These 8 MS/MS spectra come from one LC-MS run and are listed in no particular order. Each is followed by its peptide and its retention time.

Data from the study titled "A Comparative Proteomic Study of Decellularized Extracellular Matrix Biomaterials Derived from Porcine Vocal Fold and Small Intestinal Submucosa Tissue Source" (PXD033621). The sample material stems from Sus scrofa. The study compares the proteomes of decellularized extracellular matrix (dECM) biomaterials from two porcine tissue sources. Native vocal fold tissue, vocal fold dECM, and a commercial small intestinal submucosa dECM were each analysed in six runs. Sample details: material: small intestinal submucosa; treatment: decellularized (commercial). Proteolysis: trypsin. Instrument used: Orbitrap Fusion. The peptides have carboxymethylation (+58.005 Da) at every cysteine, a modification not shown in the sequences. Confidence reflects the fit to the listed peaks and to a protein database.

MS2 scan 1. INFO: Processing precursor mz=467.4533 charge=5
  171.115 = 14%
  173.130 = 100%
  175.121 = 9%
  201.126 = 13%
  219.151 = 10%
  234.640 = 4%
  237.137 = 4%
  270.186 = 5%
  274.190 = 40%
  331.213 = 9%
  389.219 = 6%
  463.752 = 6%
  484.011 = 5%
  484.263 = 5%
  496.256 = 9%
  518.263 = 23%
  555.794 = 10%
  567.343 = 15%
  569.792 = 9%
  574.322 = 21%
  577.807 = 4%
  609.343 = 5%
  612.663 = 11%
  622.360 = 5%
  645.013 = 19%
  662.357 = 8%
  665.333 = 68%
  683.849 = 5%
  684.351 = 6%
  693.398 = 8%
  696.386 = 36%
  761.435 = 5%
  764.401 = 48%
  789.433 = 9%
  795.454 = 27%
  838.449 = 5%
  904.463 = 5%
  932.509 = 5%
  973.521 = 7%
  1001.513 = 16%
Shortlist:
- TVSLPDLRPGTTYHVEVHGVR (confident)
What each peak is:
a2	173.13
y1	175.12
b2	201.13
y4 2+	234.64
HV internal	237.14
y2	274.19
y3	331.21
y5	567.34
y15 3+	574.32
y16 3+	612.66
y17 3+	645.01
y6	696.39
y7	795.45
y8	932.51
Eluted at 61.5 min

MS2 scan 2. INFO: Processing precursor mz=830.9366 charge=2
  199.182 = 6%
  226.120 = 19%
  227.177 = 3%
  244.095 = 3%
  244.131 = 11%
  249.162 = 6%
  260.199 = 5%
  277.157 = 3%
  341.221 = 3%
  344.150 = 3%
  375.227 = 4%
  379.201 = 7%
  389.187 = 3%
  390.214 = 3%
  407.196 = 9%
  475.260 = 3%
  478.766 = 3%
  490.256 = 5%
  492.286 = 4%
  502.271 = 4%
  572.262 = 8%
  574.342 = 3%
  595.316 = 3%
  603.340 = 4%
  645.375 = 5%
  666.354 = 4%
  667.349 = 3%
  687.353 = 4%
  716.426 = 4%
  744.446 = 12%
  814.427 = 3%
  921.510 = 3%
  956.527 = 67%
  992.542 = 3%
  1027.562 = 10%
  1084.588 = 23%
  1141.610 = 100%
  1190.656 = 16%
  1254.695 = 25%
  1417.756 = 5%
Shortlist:
- GSVYIGGAPDVAALTGGR (confident)
What each peak is:
b3-H2O	226.12
b3	244.13
YI-CO internal	249.16
YI internal	277.16
a4	379.20
b4-H2O	389.19
y4	390.21
b4	407.20
y10 2+	478.77
b5-H2O	502.27
y6	574.34
y7	645.38
b8-H2O	687.35
y8	744.45
y10	956.53
y11	1027.56
y12	1084.59
y13	1141.61
y14	1254.70
y15	1417.76
Eluted at 79.5 min

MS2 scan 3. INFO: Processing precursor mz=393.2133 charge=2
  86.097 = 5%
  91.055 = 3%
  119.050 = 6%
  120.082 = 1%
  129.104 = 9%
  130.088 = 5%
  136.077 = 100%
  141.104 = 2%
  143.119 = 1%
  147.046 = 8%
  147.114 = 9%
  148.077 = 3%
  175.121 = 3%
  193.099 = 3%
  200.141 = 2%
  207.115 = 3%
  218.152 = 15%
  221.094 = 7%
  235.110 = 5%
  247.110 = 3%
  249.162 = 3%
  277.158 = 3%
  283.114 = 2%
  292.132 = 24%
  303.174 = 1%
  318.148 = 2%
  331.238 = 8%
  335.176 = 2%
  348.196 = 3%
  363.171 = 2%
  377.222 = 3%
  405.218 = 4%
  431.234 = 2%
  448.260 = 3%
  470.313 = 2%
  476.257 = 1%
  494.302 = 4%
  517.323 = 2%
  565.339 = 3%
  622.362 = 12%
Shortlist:
- YGAYLAK (confident)
What each peak is:
imm L/I	86.10
y1-H2O	129.10
y1-NH3	130.09
imm Y	136.08
y1	147.11
a2	193.10
y2-H2O	200.14
AY-CO internal	207.12
y2	218.15
b2	221.09
AY internal	235.11
YL-CO internal	249.16
YL internal	277.16
b3	292.13
y6-NH3 2+	303.17
y3	331.24
AYL internal	348.20
GAYL internal	405.22
y4	494.30
y5	565.34
y6	622.36
Eluted at 38.6 min

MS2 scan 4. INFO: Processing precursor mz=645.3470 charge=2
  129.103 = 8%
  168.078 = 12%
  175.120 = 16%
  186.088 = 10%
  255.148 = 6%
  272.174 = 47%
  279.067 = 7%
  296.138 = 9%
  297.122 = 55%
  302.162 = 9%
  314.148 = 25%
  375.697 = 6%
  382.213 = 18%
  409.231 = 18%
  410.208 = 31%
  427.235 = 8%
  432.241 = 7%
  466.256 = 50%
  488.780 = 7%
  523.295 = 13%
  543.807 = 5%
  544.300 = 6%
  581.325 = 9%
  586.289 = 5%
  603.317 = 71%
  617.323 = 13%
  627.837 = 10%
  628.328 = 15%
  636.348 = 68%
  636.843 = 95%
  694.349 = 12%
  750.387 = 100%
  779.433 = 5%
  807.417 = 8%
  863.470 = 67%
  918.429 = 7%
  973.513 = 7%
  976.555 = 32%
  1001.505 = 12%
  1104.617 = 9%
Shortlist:
- QGQLLFHGHPR (confident)
What each peak is:
b2-H2O	168.08
y1	175.12
b2	186.09
y2-NH3	255.15
y2	272.17
b3-H2O	296.14
b3-NH3	297.12
y5 2+	302.16
b3	314.15
y6 2+	375.70
y3	409.23
b4-NH3	410.21
b4	427.24
y7 2+	432.24
y4	466.26
y8 2+	488.78
b5-NH3	523.30
y9-NH3 2+	544.30
y10 2+	581.33
y5-NH3	586.29
y5	603.32
p-H2O 2+	636.35
p-NH3 2+	636.84
y6	750.39
b7-NH3	807.42
y7	863.47
y8	976.56
b9-NH3	1001.51
y9	1104.62
Eluted at 30.1 min

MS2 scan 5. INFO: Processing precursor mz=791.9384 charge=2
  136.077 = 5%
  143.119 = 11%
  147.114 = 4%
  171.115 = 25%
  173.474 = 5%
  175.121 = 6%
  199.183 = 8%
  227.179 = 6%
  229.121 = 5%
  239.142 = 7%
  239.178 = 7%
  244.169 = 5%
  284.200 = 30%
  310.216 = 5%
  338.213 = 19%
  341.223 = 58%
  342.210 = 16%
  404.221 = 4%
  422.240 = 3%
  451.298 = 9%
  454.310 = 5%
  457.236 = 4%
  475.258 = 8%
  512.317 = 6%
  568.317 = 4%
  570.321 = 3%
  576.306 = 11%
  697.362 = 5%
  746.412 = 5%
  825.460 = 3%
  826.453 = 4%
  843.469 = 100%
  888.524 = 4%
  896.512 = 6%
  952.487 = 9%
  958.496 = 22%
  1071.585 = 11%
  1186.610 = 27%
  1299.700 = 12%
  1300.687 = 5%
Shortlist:
- AVLLDLDPGLTAQEK (confident)
What each peak is:
a2	143.12
y1	147.11
b2	171.12
LL-CO internal	199.18
LL internal	227.18
LD internal	229.12
b3	284.20
LLD internal	342.21
y3	404.22
y8 2+	422.24
LDLD internal	457.24
y4	475.26
b5	512.32
PGLTAQ internal	568.32
y5	576.31
y7	746.41
y8-H2O	825.46
y8-NH3	826.45
y8	843.47
y9	958.50
y10	1071.59
y11	1186.61
y12	1299.70
Eluted at 84.9 min

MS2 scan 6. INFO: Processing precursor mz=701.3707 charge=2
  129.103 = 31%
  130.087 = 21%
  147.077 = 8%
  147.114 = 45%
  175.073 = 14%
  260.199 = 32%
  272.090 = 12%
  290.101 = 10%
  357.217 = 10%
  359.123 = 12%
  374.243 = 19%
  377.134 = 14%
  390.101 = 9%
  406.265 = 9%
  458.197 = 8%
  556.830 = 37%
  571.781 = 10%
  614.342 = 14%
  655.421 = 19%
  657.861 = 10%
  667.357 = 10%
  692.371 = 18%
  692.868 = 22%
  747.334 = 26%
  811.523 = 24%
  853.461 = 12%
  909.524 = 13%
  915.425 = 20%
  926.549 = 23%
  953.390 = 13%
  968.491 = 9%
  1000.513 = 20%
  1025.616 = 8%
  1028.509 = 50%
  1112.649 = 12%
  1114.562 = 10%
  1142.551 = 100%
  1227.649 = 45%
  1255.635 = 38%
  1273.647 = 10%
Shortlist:
- SSDSVDRPALNLK (confident)
What each peak is:
y1-H2O	129.10
y1-NH3	130.09
a2	147.08
y1	147.11
b2	175.07
y2	260.20
b3-H2O	272.09
b3	290.10
y3-NH3	357.22
b4-H2O	359.12
y3	374.24
b4	377.13
y7 2+	406.27
y10 2+	556.83
b11 2+	571.78
y11 2+	614.34
y6	655.42
y12 2+	657.86
p-H2O 2+	692.37
p-NH3 2+	692.87
b7	747.33
y7	811.52
y8-NH3	909.52
b9	915.43
y8	926.55
a10	1000.51
y9	1025.62
b10	1028.51
y10	1112.65
a11	1114.56
b11	1142.55
a12	1227.65
b12	1255.64
Eluted at 43.9 min

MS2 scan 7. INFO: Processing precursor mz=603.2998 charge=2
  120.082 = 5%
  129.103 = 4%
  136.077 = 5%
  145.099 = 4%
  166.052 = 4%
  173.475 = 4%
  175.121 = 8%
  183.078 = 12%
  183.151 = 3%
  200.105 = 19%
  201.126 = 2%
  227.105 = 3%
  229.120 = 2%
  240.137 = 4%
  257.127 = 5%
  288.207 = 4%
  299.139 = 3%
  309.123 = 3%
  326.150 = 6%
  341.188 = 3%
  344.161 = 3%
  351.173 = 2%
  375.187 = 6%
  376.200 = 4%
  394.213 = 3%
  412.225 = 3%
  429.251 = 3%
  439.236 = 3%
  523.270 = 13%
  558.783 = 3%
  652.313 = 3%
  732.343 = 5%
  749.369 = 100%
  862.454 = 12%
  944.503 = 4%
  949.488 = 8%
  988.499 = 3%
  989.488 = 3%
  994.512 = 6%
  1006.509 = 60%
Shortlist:
- AQGSLPEFSNR (confident)
What each peak is:
imm F	120.08
y1	175.12
b2-NH3	183.08
b2	200.11
SL internal	201.13
PE internal	227.11
b3	257.13
b4-H2O	326.15
b4	344.16
y6 2+	375.19
y3	376.20
b5-H2O	439.24
y4	523.27
y10-H2O 2+	558.78
y5	652.31
y6-NH3	732.34
y6	749.37
y7	862.45
y8	949.49
y9-H2O	988.50
y9-NH3	989.49
y9	1006.51
Eluted at 50.7 min

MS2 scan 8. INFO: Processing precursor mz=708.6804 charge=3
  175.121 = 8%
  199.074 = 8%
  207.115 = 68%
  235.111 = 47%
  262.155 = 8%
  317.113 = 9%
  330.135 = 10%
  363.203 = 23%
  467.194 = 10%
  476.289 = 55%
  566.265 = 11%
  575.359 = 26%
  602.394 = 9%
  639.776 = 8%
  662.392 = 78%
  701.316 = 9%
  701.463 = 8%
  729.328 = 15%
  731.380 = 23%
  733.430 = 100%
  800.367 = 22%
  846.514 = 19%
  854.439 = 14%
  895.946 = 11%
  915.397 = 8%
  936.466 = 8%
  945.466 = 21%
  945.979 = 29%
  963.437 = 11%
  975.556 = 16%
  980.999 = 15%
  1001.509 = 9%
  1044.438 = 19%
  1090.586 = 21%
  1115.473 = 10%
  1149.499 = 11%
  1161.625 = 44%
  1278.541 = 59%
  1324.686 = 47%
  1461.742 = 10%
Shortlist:
- YAVDDVHYADEIASVLTSR (confident)
What each peak is:
y1	175.12
a2	207.12
b2	235.11
y2	262.16
VDD internal	330.14
y3	363.20
DDVH internal	467.19
y4	476.29
y5	575.36
b11 2+	639.78
y6	662.39
y13 2+	731.38
y7	733.43
b7	800.37
y8	846.51
y16 2+	895.95
y17-H2O 2+	936.47
b8	963.44
y9	975.56
y18 2+	981.00
y10	1090.59
b10	1149.50
y11	1161.63
b11	1278.54
y12	1324.69
y13	1461.74
Eluted at 94.9 min